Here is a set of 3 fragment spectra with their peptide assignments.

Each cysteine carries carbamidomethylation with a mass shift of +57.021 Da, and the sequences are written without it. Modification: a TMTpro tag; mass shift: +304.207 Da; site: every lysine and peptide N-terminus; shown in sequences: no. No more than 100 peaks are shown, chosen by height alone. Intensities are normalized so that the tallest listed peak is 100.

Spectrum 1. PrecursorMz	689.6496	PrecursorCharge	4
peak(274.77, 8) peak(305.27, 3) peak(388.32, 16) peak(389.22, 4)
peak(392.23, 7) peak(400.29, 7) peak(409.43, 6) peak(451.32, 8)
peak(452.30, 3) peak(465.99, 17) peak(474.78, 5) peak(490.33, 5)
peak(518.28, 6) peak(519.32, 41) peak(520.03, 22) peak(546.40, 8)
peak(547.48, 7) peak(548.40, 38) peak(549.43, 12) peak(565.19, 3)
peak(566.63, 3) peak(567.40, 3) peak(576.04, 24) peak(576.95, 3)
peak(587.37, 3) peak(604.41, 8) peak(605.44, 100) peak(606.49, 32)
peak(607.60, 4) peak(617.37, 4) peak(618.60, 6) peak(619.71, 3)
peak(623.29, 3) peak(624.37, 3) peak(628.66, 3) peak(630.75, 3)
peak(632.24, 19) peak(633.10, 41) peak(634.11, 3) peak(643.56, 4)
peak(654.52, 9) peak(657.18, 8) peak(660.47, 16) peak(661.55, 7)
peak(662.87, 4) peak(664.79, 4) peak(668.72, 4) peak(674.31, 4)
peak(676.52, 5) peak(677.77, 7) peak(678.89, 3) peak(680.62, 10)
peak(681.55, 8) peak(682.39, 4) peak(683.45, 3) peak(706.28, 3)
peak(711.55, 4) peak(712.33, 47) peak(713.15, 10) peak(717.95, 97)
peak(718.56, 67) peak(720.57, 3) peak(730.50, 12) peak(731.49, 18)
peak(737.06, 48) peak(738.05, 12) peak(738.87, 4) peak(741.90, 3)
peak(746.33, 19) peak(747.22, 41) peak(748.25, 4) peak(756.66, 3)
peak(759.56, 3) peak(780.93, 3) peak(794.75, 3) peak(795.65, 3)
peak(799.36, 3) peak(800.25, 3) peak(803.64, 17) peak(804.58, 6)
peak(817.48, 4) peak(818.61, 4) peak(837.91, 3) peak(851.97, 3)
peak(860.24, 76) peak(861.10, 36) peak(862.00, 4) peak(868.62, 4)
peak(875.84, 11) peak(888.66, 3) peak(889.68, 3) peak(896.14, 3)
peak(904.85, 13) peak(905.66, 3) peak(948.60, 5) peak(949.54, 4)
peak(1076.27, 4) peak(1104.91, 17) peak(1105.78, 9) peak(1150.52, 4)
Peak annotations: 451.32 (y1 +K), 548.40 (y2 +P), 274.77 (y2(2+)), 605.44 (y3 +G), 519.32 (y4(2+) +K), 747.22 (y8(2+)), 904.85 (y11(2+) +SDI), 392.23 (b1 +S), 617.37 (b3 +PQ), 730.50 (b4 +I), 817.48 (b5 +S), 948.60 (b6 +M), 1150.52 (b8 +SD), 632.24 (b9(2+) +I), 746.33 (b11(2+) +DL), 860.24 (b13(2+) +NL), 1104.91 (b15(2+) +KG), 576.04 (b8(2+) or y5(2+)), 803.64 (b12(2+) or y9(2+)), 452.30 (y1+i), 549.43 (y2+i), 606.49 (y3+i), 949.54 (b6+i)
Ranking:
- SPQISMSDIDLNLKGPK (prob. 99%)
Calculated mass: 2754.5771 Da
Error: -2.8 ppm
Source protein: Neuroblast differentiation-associated protein AHNAK (AHNAK, Q09666)

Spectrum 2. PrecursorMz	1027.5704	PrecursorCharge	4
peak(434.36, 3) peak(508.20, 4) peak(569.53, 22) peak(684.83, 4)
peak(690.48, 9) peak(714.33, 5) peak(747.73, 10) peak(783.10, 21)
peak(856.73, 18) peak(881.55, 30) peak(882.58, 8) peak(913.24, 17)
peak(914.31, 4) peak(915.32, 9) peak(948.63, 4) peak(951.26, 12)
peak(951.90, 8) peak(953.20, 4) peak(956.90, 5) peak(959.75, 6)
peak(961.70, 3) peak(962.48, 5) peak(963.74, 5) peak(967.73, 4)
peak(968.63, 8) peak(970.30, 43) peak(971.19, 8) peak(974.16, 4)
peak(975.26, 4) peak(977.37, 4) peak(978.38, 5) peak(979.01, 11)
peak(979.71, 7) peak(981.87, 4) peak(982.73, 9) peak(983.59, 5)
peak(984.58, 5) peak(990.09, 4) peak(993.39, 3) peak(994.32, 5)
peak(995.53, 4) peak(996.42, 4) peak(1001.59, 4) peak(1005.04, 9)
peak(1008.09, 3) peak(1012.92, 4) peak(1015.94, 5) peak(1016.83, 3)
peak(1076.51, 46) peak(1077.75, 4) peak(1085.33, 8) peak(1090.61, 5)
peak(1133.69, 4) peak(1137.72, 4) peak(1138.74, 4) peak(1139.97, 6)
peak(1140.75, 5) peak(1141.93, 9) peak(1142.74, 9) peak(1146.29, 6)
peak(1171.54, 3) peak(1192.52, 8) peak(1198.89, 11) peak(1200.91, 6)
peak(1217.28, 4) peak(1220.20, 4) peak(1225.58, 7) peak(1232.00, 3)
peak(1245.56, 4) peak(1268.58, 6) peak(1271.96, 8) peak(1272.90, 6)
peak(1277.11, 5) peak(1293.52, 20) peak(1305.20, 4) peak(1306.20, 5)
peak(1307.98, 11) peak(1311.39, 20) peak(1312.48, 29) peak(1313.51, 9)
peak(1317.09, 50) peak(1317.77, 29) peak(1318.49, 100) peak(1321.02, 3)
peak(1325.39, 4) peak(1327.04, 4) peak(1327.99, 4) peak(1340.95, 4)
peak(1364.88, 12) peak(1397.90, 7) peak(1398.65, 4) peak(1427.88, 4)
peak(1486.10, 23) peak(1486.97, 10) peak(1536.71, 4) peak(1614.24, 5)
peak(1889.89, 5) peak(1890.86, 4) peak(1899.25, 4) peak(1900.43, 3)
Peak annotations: 508.20 (y4), 881.55 (y7 +PLY), 1427.88 (y9 +NK), 915.32 (y12(2+) +CIQ), 979.01 (y13(2+) +Q), 1085.33 (y15(2+) +LV), 1141.93 (y16(2+) +N), 1198.89 (y17(2+) +L), 1307.98 (y19(2+) +AF), 1364.88 (y20(2+) +N), 1486.10 (y22(2+) +LE), 434.36 (b1 +E), 1137.72 (b5), 569.53 (b5(2+)), 690.48 (b7(2+) +LE), 747.73 (b8(2+) +N), 783.10 (b9(2+) +A), 856.73 (b10(2+) +F), 913.24 (b11(2+) +L), 970.30 (b12(2+) +N), 1220.20 (b16(2+)), 1340.95 (b18(2+) +IQ), 1397.90 (b19(2+) +N), 948.63 (b3-17), 1076.51 (b14(2+) or b20(3+)), 882.58 (y7+i)
Ranking:
- EVKGDLENAFLNLVQCIQNKPLYFADR (prob. 99%)
Calculated mass: 4106.2445 Da
Error: +2.0 ppm
Source protein: Annexin A2 (ANXA2, P07355)

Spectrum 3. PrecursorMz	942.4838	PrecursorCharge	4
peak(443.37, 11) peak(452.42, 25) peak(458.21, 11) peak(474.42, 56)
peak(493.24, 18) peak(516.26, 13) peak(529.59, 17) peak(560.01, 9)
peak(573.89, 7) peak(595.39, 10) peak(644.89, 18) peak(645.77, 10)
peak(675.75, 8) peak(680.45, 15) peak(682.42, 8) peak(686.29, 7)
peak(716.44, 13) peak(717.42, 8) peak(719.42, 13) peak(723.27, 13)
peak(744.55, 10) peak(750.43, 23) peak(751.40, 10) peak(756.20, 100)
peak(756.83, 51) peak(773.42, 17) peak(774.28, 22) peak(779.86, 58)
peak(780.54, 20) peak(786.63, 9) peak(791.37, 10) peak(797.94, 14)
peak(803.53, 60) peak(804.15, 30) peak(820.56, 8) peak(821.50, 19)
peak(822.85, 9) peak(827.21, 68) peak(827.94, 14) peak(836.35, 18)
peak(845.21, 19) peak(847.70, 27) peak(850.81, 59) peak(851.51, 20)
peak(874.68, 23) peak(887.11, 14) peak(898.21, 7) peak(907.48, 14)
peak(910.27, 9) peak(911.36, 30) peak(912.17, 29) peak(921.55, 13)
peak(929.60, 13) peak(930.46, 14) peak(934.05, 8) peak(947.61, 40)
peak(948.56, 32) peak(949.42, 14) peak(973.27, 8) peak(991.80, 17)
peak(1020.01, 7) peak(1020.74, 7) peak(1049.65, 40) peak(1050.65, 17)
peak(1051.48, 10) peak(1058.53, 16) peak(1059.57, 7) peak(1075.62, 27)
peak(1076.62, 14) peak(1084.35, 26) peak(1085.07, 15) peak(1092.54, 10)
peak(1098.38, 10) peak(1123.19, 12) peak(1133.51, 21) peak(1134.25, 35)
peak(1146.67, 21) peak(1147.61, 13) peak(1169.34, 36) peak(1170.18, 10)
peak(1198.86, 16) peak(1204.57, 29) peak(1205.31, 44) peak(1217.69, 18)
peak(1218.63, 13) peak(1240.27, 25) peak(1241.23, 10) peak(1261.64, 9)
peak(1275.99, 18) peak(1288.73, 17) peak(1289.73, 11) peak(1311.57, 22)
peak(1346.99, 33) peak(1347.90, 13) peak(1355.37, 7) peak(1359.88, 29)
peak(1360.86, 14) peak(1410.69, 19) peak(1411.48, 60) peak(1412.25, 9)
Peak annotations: 458.21 (y4), 595.39 (y5 +H), 682.42 (y6 +S), 947.61 (y9 +PPA), 474.42 (y9(2+)), 1075.62 (y10 +Q), 1217.69 (y12 +AA), 1288.73 (y13 +A), 719.42 (b4), 820.56 (b5 +T), 921.55 (b6 +T), 1049.65 (b7 +Q), 1261.64 (b9 +PD), 847.70 (b10(2+) +K), 991.80 (b12(2+) +QC), 1020.01 (b13(2+) +G), 1084.35 (b14(2+) +Q), 1169.34 (b16(2+) +VA), 1240.27 (b18(2+) +AA), 1275.99 (b19(2+) +A), 1346.99 (b21(2+) +AA), 929.60 (y9-18), 1146.67 (y11 or b8), 1311.57 (y23(2+) or b20(2+)), 1359.88 (y14 or y24(2+)), 1050.65 (b7+i), 1076.62 (y10+i), 1218.63 (y12+i), 1289.73 (y13+i)
Ranking:
- GMPETTQPDKQCGQVAAAAAAQPPASHGPER (prob. 99%)
Calculated mass: 3765.8812 Da
Error: +6.6 ppm
Source protein: BAG family molecular chaperone regulator 3 (BAG3, O95817)

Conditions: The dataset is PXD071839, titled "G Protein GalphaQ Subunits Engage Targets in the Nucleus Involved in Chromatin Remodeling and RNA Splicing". Origin (species): Homo sapiens. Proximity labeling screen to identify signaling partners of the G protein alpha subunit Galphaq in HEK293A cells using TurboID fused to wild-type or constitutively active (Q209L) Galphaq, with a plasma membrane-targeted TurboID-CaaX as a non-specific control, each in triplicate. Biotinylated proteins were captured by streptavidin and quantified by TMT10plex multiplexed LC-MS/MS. Recorded for this sample: strain: HEK293A; material: cells; extract: streptavidin pulldown of biotinylated proteins; multiplexed conditions: Galphaq(Q209L)-TurboID, Galphaq(wild type)-TurboID, TurboID-CaaX control. Proteins were proteolysed with trypsin. Setup: Orbitrap Fusion, CID. Fragment masses are of low resolution, good to about 0.5 m/z.